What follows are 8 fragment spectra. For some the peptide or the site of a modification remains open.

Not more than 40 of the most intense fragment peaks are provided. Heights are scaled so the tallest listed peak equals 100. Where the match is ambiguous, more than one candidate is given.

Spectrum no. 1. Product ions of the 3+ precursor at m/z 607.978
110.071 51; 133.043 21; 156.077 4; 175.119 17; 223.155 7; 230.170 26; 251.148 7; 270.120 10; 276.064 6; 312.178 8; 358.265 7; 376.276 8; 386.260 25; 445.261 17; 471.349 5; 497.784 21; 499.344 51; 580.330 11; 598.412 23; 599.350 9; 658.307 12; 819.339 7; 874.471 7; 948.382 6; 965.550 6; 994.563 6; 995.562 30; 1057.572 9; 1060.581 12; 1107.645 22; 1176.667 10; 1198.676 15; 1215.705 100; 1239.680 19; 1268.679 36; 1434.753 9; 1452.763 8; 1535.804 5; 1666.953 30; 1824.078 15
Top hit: [TMT6plex]-K[TMT6plex]YEDIC[Carbamidomethyl]PSTHN (low, 45%)
What each peak is:
110.071 51 "immonium H"; 133.043 21 "immonium C(cam)"; 156.077 4 "?"; 175.119 17 "?"; 223.155 7 "?"; 230.170 26 "whole tag"; 251.148 7 "?"; 270.120 10 "y2"; 276.064 6 "?"; 312.178 8 "?"; 358.265 7 "?"; 376.276 8 "?"; 386.260 25 "?"; 445.261 17 "?"; 471.349 5 "?"; 497.784 21 "b4++"; 499.344 51 "?"; 580.330 11 "?"; 598.412 23 "?"; 599.350 9 "?"; 658.307 12 "?"; 819.339 7 "?"; 874.471 7 "?"; 948.382 6 "?"; 965.550 6 "?"; 994.563 6 "b4"; 995.562 30 "?"; 1057.572 9 "?"; 1060.581 12 "?"; 1107.645 22 "b5"; 1176.667 10 "?"; 1198.676 15 "?"; 1215.705 100 "?"; 1239.680 19 "?"; 1268.679 36 "?"; 1434.753 9 "b8-NH3"; 1452.763 8 "?"; 1535.804 5 "b9-NH3"; 1666.953 30 "?"; 1824.078 15 "?"

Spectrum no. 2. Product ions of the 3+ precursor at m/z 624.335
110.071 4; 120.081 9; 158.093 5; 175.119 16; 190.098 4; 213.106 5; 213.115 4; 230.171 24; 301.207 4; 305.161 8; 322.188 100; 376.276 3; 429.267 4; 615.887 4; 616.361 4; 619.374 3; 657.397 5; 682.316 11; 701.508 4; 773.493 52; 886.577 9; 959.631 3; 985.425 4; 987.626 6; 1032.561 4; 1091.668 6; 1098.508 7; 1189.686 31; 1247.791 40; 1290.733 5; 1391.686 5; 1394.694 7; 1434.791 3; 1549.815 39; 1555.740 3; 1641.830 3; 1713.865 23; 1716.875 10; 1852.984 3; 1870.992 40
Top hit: [TMT6plex]-AK[TMT6plex]DITSDTSGDFR (very high, 99%)
PTMs: a TMT 6/10/11-plex tag on the N-terminus and a TMT 6/10/11-plex tag on K2
Calculated mass: 1869.9838 Da
Cleavages seen: 9 of 12
What each peak is:
110.071 4 "?"; 120.081 9 "immonium F"; 158.093 5 "y1-NH3"; 175.119 16 "y1"; 190.098 4 "?"; 213.106 5 "?"; 213.115 4 "?"; 230.171 24 "whole tag"; 301.207 4 "b1"; 305.161 8 "y2-NH3"; 322.188 100 "y2"; 376.276 3 "?"; 429.267 4 "?"; 615.887 4 "?"; 616.361 4 "?"; 619.374 3 "?"; 657.397 5 "?"; 682.316 11 "y6"; 701.508 4 "?"; 773.493 52 "b3"; 886.577 9 "b4"; 959.631 3 "a5"; 985.425 4 "y9"; 987.626 6 "b5"; 1032.561 4 "?"; 1091.668 6 "?"; 1098.508 7 "y10"; 1189.686 31 "b7"; 1247.791 40 "?"; 1290.733 5 "b8"; 1391.686 5 "?"; 1394.694 7 "?"; 1434.791 3 "b10"; 1549.815 39 "b11"; 1555.740 3 "?"; 1641.830 3 "?"; 1713.865 23 "?"; 1716.875 10 "?"; 1852.984 3 "?"; 1870.992 40 "precursor"

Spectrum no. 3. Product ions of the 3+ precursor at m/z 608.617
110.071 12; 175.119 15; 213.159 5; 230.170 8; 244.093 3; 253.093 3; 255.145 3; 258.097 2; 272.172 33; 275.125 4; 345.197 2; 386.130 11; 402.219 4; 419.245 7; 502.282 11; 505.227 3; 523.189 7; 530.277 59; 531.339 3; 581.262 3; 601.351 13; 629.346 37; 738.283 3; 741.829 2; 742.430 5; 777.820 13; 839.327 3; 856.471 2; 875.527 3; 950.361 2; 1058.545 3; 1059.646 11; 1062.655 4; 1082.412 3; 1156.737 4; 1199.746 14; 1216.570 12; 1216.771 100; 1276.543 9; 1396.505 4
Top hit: [TMT6plex]-DGQVINETSQHHDD (very high, 99%)
PTMs: a TMT 6/10/11-plex tag on the N-terminus
Calculated mass: 1822.8285 Da
Cleavages seen: 10 of 13
What each peak is:
110.071 12 "immonium H"; 175.119 15 "?"; 213.159 5 "?"; 230.170 8 "whole tag"; 244.093 3 "?"; 253.093 3 "y4-H2O++"; 255.145 3 "?"; 258.097 2 "?"; 272.172 33 "?"; 275.125 4 "?"; 345.197 2 "b1"; 386.130 11 "y3"; 402.219 4 "b2"; 419.245 7 "?"; 502.282 11 "a3"; 505.227 3 "?"; 523.189 7 "y4"; 530.277 59 "b3"; 531.339 3 "?"; 581.262 3 "?"; 601.351 13 "a4"; 629.346 37 "b4"; 738.283 3 "y6"; 741.829 2 "?"; 742.430 5 "b5"; 777.820 13 "?"; 839.327 3 "y7"; 856.471 2 "b6"; 875.527 3 "?"; 950.361 2 "y8-H2O"; 1058.545 3 "?"; 1059.646 11 "?"; 1062.655 4 "?"; 1082.412 3 "y9"; 1156.737 4 "?"; 1199.746 14 "?"; 1216.570 12 "?"; 1216.771 100 "?"; 1276.543 9 "?"; 1396.505 4 "?"

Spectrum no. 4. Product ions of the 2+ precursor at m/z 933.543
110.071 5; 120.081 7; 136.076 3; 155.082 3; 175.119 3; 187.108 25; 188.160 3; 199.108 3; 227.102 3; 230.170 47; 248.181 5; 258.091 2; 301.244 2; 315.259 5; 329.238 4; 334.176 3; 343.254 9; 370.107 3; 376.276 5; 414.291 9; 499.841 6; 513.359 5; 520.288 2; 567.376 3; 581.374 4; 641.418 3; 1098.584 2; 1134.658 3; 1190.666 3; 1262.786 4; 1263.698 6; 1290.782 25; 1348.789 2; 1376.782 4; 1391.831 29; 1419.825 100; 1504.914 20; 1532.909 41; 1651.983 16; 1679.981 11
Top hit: [TMT6plex]-LAVQK[TMT6plex]YEELFPA (very high, 99%)
PTMs: a TMT 6/10/11-plex tag on the N-terminus and a TMT 6/10/11-plex tag on K5
Calculated mass: 1865.0704 Da
Cleavages seen: 9 of 11
What each peak is:
110.071 5 "?"; 120.081 7 "immonium F"; 136.076 3 "immonium Y"; 155.082 3 "?"; 175.119 3 "?"; 187.108 25 "y2"; 188.160 3 "?"; 199.108 3 "?"; 227.102 3 "?"; 230.170 47 "whole tag"; 248.181 5 "?"; 258.091 2 "?"; 301.244 2 "?"; 315.259 5 "a1"; 329.238 4 "?"; 334.176 3 "y3"; 343.254 9 "b1"; 370.107 3 "?"; 376.276 5 "?"; 414.291 9 "b2"; 499.841 6 "?"; 513.359 5 "b3"; 520.288 2 "?"; 567.376 3 "?"; 581.374 4 "b6++"; 641.418 3 "b4"; 1098.584 2 "?"; 1134.658 3 "?"; 1190.666 3 "?"; 1262.786 4 "a7"; 1263.698 6 "?"; 1290.782 25 "b7"; 1348.789 2 "?"; 1376.782 4 "?"; 1391.831 29 "a8"; 1419.825 100 "b8"; 1504.914 20 "a9"; 1532.909 41 "b9"; 1651.983 16 "a10"; 1679.981 11 "b10"

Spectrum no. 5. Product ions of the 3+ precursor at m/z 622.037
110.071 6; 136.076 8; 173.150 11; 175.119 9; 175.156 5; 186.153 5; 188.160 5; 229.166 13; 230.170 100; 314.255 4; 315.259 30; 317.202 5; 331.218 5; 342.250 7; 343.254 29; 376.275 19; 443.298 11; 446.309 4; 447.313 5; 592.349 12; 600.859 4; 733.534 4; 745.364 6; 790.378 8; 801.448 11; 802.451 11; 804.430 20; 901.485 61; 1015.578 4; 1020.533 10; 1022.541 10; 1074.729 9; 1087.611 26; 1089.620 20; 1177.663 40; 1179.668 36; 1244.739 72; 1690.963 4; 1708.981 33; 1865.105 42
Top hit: [TMT6plex]-TSQEDLVEK[TMT6plex]K[TMT6plex] (moderate, 65%)
What each peak is:
110.071 6 "?"; 136.076 8 "?"; 173.150 11 "?"; 175.119 9 "?"; 175.156 5 "?"; 186.153 5 "?"; 188.160 5 "?"; 229.166 13 "?"; 230.170 100 "whole tag"; 314.255 4 "?"; 315.259 30 "?"; 317.202 5 "?"; 331.218 5 "b1"; 342.250 7 "?"; 343.254 29 "?"; 376.275 19 "y1"; 443.298 11 "?"; 446.309 4 "?"; 447.313 5 "?"; 592.349 12 "?"; 600.859 4 "?"; 733.534 4 "y2"; 745.364 6 "?"; 790.378 8 "b5"; 801.448 11 "?"; 802.451 11 "?"; 804.430 20 "?"; 901.485 61 "?"; 1015.578 4 "?"; 1020.533 10 "?"; 1022.541 10 "?"; 1074.729 9 "y5"; 1087.611 26 "?"; 1089.620 20 "?"; 1177.663 40 "?"; 1179.668 36 "?"; 1244.739 72 "?"; 1690.963 4 "?"; 1708.981 33 "?"; 1865.105 42 "?"

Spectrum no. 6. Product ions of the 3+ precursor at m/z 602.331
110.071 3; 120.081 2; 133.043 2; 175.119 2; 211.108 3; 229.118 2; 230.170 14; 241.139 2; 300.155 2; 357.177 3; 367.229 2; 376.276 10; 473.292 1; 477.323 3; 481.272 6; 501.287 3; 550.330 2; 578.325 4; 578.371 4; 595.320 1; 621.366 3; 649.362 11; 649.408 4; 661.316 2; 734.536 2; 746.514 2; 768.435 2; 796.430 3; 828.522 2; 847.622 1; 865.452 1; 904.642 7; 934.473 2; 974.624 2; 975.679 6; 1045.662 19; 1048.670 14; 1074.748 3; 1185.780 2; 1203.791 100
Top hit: [TMT6plex]-HNPAFC[Carbamidomethyl]SLATTK[TMT6plex] (very high, 99%)
PTMs: a TMT 6/10/11-plex tag on the N-terminus, carbamidomethylation on C6 and a TMT 6/10/11-plex tag on K12
Calculated mass: 1803.9707 Da
Cleavages seen: 9 of 11
What each peak is:
110.071 3 "immonium H"; 120.081 2 "immonium F"; 133.043 2 "immonium C(cam)"; 175.119 2 "?"; 211.108 3 "?"; 229.118 2 "?"; 230.170 14 "whole tag"; 241.139 2 "b2++"; 300.155 2 "?"; 357.177 3 "?"; 367.229 2 "b1"; 376.276 10 "y1"; 473.292 1 "?"; 477.323 3 "y2"; 481.272 6 "b2"; 501.287 3 "?"; 550.330 2 "a3"; 578.325 4 "b3"; 578.371 4 "y3"; 595.320 1 "?"; 621.366 3 "a4"; 649.362 11 "b4"; 649.408 4 "y4"; 661.316 2 "?"; 734.536 2 "?"; 746.514 2 "?"; 768.435 2 "a5"; 796.430 3 "b5"; 828.522 2 "?"; 847.622 1 "?"; 865.452 1 "?"; 904.642 7 "?"; 934.473 2 "?"; 974.624 2 "?"; 975.679 6 "?"; 1045.662 19 "?"; 1048.670 14 "?"; 1074.748 3 "?"; 1185.780 2 "?"; 1203.791 100 "?"

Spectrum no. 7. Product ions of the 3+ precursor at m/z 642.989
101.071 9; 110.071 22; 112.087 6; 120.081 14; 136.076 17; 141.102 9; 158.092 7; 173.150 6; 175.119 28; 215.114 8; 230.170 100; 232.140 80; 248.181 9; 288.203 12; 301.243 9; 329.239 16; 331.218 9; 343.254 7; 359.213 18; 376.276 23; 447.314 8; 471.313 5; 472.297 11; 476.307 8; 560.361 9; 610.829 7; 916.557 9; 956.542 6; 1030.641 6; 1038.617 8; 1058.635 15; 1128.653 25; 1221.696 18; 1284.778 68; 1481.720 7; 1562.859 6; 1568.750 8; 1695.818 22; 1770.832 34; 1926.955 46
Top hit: [TMT6plex]-EILGTAQSVGC[Carbamidomethyl]NVDGR + a sodium ion in place of a proton (+21.982 Da) (site open) (low, 40%)
What each peak is:
101.071 9 "immonium Q"; 110.071 22 "?"; 112.087 6 "immonium R-NH3"; 120.081 14 "?"; 136.076 17 "?"; 141.102 9 "?"; 158.092 7 "y1-NH3"; 173.150 6 "?"; 175.119 28 "y1"; 215.114 8 "y2-NH3"; 230.170 100 "whole tag"; 232.140 80 "y2"; 248.181 9 "?"; 288.203 12 "?"; 301.243 9 "?"; 329.239 16 "?"; 331.218 9 "a1"; 343.254 7 "?"; 359.213 18 "b1"; 376.276 23 "?"; 447.314 8 "?"; 471.313 5 "?"; 472.297 11 "b2"; 476.307 8 "?"; 560.361 9 "?"; 610.829 7 "?"; 916.557 9 "?"; 956.542 6 "?"; 1030.641 6 "?"; 1038.617 8 "?"; 1058.635 15 "?"; 1128.653 25 "b9"; 1221.696 18 "?"; 1284.778 68 "?"; 1481.720 7 "?"; 1562.859 6 "?"; 1568.750 8 "y15"; 1695.818 22 "b14"; 1770.832 34 "?"; 1926.955 46 "precursor"

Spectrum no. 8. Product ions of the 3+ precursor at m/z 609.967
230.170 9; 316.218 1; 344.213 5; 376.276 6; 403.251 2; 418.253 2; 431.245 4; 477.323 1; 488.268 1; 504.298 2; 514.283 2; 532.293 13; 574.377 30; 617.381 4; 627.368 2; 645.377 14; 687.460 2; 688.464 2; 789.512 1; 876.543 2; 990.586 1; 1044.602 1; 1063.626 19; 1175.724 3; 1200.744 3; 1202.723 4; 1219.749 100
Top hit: K[TMT6plex]EDMELDDC[Carbamidomethyl]SK[TMT6plex] (low, 50%); or [TMT6plex]-KEDMELDDC[Carbamidomethyl]SK[TMT6plex] (very low, 10%)
The fragments leave the site open.
What each peak is for the first candidate:
230.170 9 "whole tag"; 316.218 1 "?"; 344.213 5 "?"; 376.276 6 "y1"; 403.251 2 "?"; 418.253 2 "?"; 431.245 4 "?"; 477.323 1 "?"; 488.268 1 "?"; 504.298 2 "?"; 514.283 2 "?"; 532.293 13 "?"; 574.377 30 "?"; 617.381 4 "?"; 627.368 2 "?"; 645.377 14 "?"; 687.460 2 "?"; 688.464 2 "?"; 789.512 1 "?"; 876.543 2 "?"; 990.586 1 "?"; 1044.602 1 "?"; 1063.626 19 "?"; 1175.724 3 "?"; 1200.744 3 "?"; 1202.723 4 "?"; 1219.749 100 "?"

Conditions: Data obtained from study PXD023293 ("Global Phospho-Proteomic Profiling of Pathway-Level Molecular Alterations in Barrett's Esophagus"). This sample is of Homo sapiens origin. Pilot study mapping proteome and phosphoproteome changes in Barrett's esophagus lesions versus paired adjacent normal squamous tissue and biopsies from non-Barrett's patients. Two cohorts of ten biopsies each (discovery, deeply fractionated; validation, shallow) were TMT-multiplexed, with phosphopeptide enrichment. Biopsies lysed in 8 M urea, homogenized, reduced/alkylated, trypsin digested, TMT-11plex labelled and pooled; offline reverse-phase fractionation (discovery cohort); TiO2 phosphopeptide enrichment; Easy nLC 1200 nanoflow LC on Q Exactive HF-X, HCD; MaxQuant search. Digestion enzyme: trypsin. Data acquired on Q Exactive HF-X. Note that fragments of known charge are reported as if singly charged.